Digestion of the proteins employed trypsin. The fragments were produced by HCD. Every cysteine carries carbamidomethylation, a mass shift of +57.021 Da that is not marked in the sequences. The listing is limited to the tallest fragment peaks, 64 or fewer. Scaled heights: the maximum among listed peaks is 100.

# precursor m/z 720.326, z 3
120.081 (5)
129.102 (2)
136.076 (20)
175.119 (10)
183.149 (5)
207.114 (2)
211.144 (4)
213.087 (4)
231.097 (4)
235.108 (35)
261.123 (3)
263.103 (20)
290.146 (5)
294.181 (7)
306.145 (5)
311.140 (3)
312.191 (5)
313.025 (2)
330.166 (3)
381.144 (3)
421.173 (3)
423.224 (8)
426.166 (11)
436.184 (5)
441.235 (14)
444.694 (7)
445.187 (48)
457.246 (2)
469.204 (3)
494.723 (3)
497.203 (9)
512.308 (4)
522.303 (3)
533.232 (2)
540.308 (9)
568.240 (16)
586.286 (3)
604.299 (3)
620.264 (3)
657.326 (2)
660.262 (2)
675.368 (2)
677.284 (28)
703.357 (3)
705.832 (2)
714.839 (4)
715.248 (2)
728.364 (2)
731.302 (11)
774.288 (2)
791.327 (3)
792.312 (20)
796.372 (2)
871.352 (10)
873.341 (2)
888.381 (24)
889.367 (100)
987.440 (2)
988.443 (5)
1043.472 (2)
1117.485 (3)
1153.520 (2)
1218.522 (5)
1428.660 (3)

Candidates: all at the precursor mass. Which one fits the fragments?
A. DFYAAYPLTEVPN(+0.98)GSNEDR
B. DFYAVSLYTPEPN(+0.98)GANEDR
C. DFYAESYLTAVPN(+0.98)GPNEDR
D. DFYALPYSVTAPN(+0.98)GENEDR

DFYAAYPLTEVPN(+0.98)GSNEDR (A). Matching the b and y ions to the spectrum gives 20 for A, 7 for B, 6 for C and 6 for D.

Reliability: 99%
Annotation:
| m/z | ion |
|---|---|
| 889.367 | y8 |
| 445.187 | y8(2+) |
| 235.108 | a2 |
| 677.284 | y6 |
| 263.103 | b2 |
| 136.076 | imm Y |
| 792.312 | y7 |
| 568.240 | b5 |
| 441.235 | internal PLTE |
| 426.166 | b3 |
| 731.302 | b6 |
| 871.352 | y8-18 |
| 175.119 | y1 |
| 497.203 | b4 |
| 294.181 | internal PLT-18 |
| 120.081 | imm F |
| 312.191 | internal PLT |
| 306.145 | internal YAA |
| 290.146 | y2 |
| 436.184 | y8-18(2+) |
| 183.149 | internal PL-28 |
| 1218.522 | y11 |
| 988.443 | y9 |
| 211.144 | internal PL |
| 213.087 | internal PN(+0.98) |
| 231.097 | internal TE |
| 714.839 | y13(2+) |
| 311.140 | internal FY |
| 1117.485 | y10 |
| 620.264 | y5 |
| 330.166 | internal TEV |
| 261.123 | internal YP |
| 494.723 | y9(2+) |
| 1428.660 | y13 |
| 796.372 | y14(2+) |
| 705.832 | y13-18(2+) |
| 533.232 | y4 |
| 1153.520 | b10-18 |
| 660.262 | y6-17 |